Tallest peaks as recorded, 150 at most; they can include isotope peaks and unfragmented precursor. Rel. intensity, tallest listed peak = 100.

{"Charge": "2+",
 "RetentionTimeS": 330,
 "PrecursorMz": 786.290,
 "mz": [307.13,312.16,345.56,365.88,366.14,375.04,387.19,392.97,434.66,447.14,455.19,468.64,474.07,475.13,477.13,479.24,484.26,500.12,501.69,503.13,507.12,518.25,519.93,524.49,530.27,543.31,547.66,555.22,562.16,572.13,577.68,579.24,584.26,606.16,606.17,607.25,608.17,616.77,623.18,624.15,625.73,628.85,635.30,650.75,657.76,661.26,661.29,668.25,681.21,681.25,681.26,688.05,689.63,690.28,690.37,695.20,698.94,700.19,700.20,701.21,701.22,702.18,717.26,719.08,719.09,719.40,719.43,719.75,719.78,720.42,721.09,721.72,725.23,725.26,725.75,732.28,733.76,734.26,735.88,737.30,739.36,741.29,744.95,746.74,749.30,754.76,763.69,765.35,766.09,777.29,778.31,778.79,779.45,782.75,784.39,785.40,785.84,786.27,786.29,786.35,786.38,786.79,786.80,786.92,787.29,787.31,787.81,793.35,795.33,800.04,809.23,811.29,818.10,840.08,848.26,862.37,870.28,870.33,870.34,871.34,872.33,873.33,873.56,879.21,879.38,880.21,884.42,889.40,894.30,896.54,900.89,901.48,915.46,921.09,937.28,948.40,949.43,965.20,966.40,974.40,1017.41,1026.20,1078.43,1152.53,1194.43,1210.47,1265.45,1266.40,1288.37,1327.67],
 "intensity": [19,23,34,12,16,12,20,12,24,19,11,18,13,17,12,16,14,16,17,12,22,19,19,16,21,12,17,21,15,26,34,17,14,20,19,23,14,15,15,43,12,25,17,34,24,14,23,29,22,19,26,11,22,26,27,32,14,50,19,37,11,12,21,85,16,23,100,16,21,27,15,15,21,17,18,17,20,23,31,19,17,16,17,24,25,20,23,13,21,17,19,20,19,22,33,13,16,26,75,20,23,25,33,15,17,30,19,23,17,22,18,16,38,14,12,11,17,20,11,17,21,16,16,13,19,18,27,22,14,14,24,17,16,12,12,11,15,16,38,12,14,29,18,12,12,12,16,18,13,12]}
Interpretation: MDDDESDEKEANSS (good, 90%)
Molecular formula: C58H90N16O33S
Calculated mass: 1570.5577 Da
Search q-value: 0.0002
Taxon: Mus musculus
Precursor neutral mass: 1570.565 Da
Residues whose order the peaks leave open: M1-D3, D7-E8, K9-A11, N12-S13
Fragment matches: 307.13 (y3 +NSS) | 635.30 (y6 +KEA) | 879.38 (y8 +DE) | 966.40 (y9 +S) | 1210.47 (y11 +DE) | 477.13 (b4) | 606.17 (b5 +E) | 937.28 (b8 +SDE) | 1265.45 (b11 +KEA) | 733.76 (b13 2+ +NS) | 948.40 (y9-H2O) | 1078.43 (y10-NH3) | 681.25 (b12-H2O 2+) | 725.26 (b13-NH3 2+) | 777.29 (p-H2O 2+) | 786.29 (p 2+) | 734.26 (b13 2+ isotope) | 786.79 (p 2+ isotope) | 787.29 (p 2+ 2nd isotope)

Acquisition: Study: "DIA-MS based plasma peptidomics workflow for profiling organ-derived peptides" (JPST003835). The sample was sourced from Mus musculus. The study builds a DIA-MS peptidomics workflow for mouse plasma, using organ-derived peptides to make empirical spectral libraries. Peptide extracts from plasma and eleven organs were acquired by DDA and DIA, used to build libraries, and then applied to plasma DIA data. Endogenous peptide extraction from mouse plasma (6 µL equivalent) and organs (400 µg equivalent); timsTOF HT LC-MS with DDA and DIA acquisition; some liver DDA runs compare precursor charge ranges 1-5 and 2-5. Experimental condition: material: liver; extract: endogenous peptide extract. Was there a digestion step? No, the peptides were measured without protease treatment. MS instrument: timsTOF HT.